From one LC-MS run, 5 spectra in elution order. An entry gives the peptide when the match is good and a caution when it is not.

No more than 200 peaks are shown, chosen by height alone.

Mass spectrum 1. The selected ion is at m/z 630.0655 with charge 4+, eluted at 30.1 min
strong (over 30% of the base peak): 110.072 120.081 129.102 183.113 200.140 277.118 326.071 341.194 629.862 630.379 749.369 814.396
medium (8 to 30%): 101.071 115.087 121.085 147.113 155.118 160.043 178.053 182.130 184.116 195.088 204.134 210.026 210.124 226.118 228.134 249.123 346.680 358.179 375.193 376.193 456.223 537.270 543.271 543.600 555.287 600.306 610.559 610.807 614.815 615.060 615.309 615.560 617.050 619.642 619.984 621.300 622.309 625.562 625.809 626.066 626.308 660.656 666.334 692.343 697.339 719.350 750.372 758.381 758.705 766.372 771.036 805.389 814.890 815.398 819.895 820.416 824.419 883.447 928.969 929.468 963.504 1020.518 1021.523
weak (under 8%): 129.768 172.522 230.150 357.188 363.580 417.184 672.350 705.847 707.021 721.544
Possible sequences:
- QVFERTKPHC[+57.0215]NVGTIGHVDHGK selected as M+1, 0.55
- QVFERTKPHC[+57.0215]N[+0.9840]VGTIGHVDHGK, 0.20
- Q[+0.9840]VFERTKPHC[+57.0215]NVGTIGHVDHGK, 0.10
The 1 Da shift has two readings: isotope or deamidation.
Observed mass: 2516.233 Da (M+1 peak)
Fragment ions (best match):
Imm-F 120.081
a2+ 200.140
y1-H2O+ 129.102
Imm-H 110.072
y7+ 749.369
y3+ 341.194
FE internal 277.118
y15++ 814.396
y5+ 555.287
y10+ 1020.518
b2-H2O+ 210.124
y7+ iso1 750.372
y4+ 456.223
y15++ iso1 814.890
y15+++ iso1 543.600
y6++ 346.680
FE-CO internal 249.123
y7++ 375.193
y2+ 204.134
y17++ iso1 929.468
precursor-NH3++++ iso1 625.809
y17++ 928.969
y15++ iso2 815.398
y5-H2O+ 537.270
y17+++ 619.642
precursor-NH3++++ 625.562
y10+ iso1 1021.523
y1+ 147.113
GH internal 195.088
a1+ 101.071
y13++ 697.339
y6+ 692.343
b2+ 228.134
y15-H2O++ 805.389
y9+ 963.504
b3-NH3+ 358.179
y15+++ 543.271
Imm-F iso1 121.085
TK internal 230.150
b3-H2O+ 357.188

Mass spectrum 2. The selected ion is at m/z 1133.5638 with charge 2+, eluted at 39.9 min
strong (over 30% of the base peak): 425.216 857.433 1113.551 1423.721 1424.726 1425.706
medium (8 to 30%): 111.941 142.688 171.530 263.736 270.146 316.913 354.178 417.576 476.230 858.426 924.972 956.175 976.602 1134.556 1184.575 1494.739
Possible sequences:
- LSSMPAGGAAPAAAGGAAPAAAAAEEK, 0.60
- something unlisted, 0.40
Observed mass: 2265.113 Da
Fragment ions:
y17+ 1423.721
y17+ iso1 1424.726
y9+ 857.433
y13+ 1113.551
b3-H2O+ 270.146
y18+ 1494.739
y14+ 1184.575
y4+ 476.230

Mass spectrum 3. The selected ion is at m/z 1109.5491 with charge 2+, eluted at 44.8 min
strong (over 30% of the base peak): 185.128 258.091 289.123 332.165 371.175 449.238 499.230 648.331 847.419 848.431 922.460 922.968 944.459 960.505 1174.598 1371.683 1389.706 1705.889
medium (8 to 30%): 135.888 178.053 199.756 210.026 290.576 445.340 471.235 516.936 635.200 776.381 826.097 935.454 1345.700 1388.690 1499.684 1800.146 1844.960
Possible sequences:
- AIM[+15.9949]PC[+57.0215]IQ[+0.9840]GRDVIAQAQSGTGK, 0.85
- something unlisted, 0.15
PTMs: oxidation on M3, carbamidomethylation on C5 and deamidation on Q7 | Molecular formula: C91H156N28O32S2 | Intensity explained: 49% | Observed mass: 2217.084 Da | Order not fixed by the main ion series: A1-I2, P4-R9, D10-V11, A15-Q16, S17-K21
Fragment ions:
y9+ 847.419
PC[+57.0215] internal 258.091
y12+ 1174.598
b3+ 332.165
y7+ 648.331
b12+ 1371.683
y5+ 449.238
b2+ 185.128
y10+ 960.505
PC[+57.0215]I internal 371.175
y18-NH3++ 935.454
y8+ 776.381

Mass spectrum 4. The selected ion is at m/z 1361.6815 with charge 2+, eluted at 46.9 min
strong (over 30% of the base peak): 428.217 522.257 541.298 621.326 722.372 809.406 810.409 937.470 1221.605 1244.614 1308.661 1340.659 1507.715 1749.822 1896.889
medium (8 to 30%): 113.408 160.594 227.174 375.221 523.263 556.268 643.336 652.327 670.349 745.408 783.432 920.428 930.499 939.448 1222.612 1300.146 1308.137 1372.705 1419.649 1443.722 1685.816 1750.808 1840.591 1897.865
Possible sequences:
- ILENAQRFNQAQSGNIQSTVM[+15.9949]LDK selected as M+1, 0.90
PTMs: oxidation on M21 | Molecular formula: C114H189N35O40S | Intensity explained: 64% | Observed mass: 2721.348 Da (M+1 peak) | Order not fixed by the main ion series: E3-A5, Q6-R7, N9-Q10, A11-Q12, G14-I16, L22-K24
Fragment ions:
y12+ 1308.661
y4+ 522.257
y7+ 809.406
y14+ 1507.715
y6+ 722.372
y8+ 937.470
y7+ iso1 810.409
b5+ 541.298
y5+ 621.326
y17+ 1896.889
y11+ 1221.605
y16+ 1749.822
y4+ iso1 523.263
b6-NH3+ 652.327
y11+ iso1 1222.612
y7-CH4SO+ 745.408
y13-NH3+ 1419.649
y13-CH4SO+ 1372.705
y8-NH3+ 920.428
b2+ 227.174
y3+ 375.221

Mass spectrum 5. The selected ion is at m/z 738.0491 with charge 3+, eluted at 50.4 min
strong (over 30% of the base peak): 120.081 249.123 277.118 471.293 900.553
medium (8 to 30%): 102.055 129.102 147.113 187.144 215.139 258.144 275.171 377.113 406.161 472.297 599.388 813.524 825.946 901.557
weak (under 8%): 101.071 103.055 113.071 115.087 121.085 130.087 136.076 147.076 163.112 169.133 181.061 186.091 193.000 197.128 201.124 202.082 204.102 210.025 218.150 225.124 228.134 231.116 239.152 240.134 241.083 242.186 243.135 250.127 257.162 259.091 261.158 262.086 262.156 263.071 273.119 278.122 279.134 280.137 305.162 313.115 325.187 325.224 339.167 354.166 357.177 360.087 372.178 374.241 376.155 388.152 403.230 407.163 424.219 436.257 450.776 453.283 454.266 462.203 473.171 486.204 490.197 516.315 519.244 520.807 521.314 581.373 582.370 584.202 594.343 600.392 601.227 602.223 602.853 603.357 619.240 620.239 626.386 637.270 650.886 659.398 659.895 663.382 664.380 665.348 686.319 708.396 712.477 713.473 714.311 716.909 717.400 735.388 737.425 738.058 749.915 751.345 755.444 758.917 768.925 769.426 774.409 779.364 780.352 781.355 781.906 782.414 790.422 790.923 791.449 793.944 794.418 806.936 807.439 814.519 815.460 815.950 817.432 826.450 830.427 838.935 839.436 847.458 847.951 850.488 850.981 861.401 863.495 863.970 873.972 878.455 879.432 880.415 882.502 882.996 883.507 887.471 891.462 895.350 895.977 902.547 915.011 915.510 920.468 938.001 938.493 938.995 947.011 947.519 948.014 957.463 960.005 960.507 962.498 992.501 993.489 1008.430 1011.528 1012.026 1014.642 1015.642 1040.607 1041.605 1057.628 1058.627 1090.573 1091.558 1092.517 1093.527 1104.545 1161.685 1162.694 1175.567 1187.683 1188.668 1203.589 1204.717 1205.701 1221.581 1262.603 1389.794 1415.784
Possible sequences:
- FEELNM[+15.9949]DLFR[+0.9840]STLKPVQK, 0.90
PTMs: oxidation on M6 and citrullination on R10 | Molecular formula: C99H158N24O31S | Intensity explained: 68% | Observed mass: 2211.125 Da | Order not fixed by the main ion series: F1-E2
Fragment ions:
Imm-F 120.081
a2+ 249.123
b2+ 277.118
y4+ 471.293
y8+ 900.553
b3+ 406.161
y1-H2O+ 129.102
TL-CO internal 187.144
y8+ iso1 901.557
y5+ 599.388
TL internal 215.139
y7+ 813.524
Imm-E 102.055
y1+ 147.113
y2+ 275.171
y4+ iso1 472.297
NM[+15.9949]D internal 377.113
y2-NH3+ 258.144
LNM[+15.9949]D internal 490.197
b2+ iso1 278.122
a2+ iso1 250.127
y1-NH3+ 130.087
Imm-F iso1 121.085
y10-NH3+ 1187.683
PVQ internal 325.187
EE internal 259.091
y2-H2O+ 257.162
PV internal 197.128
y6+ 712.477
y9-NH3+ 1040.607
b3+ iso1 407.163
NM[+15.9949] internal 262.086
y14-NH3++ iso1 839.436
y10+ 1204.717
y8++ 450.776
PV-CO internal 169.133
y14++ 847.458
y10++ 602.853
y9+ 1057.628
ELN-H2O internal 339.167
EL-H2O internal 225.124
y14-NH3++ 838.935
LN internal 228.134
Imm-Q 101.071
M[+15.9949]DL internal 376.155
y12-NH3++ 708.396
y9-NH3+ iso1 1041.605
b7+ 895.350
y13-NH3++ 781.906
EL internal 243.135
y4-H2O+ 453.283
LF internal 261.158
y13++ 790.422
y13++ iso1 790.923
y4-NH3+ 454.266
M[+15.9949]D internal 263.071
y16-NH3++ iso1 960.507
EEL internal 372.178
y11-NH3++ 650.886
y9-NH3++ 520.807
y5+ iso1 600.392
y12++ 716.909
y3+ 374.241
y9+ iso1 1058.627
y11++ iso1 659.895
y10++ iso1 603.357
b4+ 519.244
EE-H2O internal 241.083
y12-NH3+ 1415.784
LK internal 242.186
y10-NH3++ 594.343
EEL-H2O internal 354.166
b8+ 1008.430
y9-NH3++ iso1 521.314
y5-NH3+ 582.370
y16-NH3++ 960.005
FR[+0.9840] internal 305.162
y6+ iso1 713.473
b3-H2O+ 388.152
y11++ 659.398
ELN internal 357.177
y13-NH3++ iso1 782.414
KPV internal 325.224

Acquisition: Cleaved with trypsin. Setup: Q Exactive, HCD.